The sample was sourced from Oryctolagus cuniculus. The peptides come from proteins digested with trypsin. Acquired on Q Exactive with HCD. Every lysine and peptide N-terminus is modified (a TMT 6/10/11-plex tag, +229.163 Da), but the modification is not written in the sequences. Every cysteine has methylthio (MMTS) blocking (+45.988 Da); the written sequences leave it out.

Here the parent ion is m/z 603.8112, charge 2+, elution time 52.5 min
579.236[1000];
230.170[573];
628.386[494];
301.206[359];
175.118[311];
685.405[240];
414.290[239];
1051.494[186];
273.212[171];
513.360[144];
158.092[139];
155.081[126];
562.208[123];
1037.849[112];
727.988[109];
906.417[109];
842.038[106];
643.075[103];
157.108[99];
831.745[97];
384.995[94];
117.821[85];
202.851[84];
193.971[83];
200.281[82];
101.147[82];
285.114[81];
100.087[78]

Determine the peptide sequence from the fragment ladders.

The neutral mass calculated from the precursor m/z 603.8112 and charge 2+ is 1205.608 Da.

Beginning at water plus a proton (19.018), read the y ions from the C-terminus:
y1 175.118: +156.100 = R
y ion 579.236: +404.118 = an unassigned stretch
y ion 906.417: +327.181 = an unassigned stretch
Last y ion to MH+: 300.20 = A with the terminal +229.16

The b ions, taken from the N-terminus, build up from a proton (1.007):
b1 301.206: +300.199 = A with the terminal +229.16
b2 414.290: +113.084 = L/I
b3 513.360: +99.070 = V
b4 628.386: +115.026 = D
b5 685.405: +57.019 = G

Across the two ladders, b 685.405 to the complement of y 175.118: 347.10 = an unassigned stretch

Partial sequence: ALVDG[347.10 Da]R. Leu and Ile weigh the same, so both are written L.

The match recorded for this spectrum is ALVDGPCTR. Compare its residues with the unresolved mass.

347.10 Da is PC[+45.9877]T, whose residues add up to 347.097.
Peptide mass: 1205.610 Da (calculated).

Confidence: 99%
Labelled peaks: internal-GP = 155.08; y1-H2O = 157.11; y1-NH3 = 158.09; y1 = 175.12; whole tag = 230.17; a1 = 273.21; b1 = 301.21; b2 = 414.29; b3 = 513.36; y5-NH3 = 562.21; y5 = 579.24; b4 = 628.39; b5 = 685.41; y8 = 906.42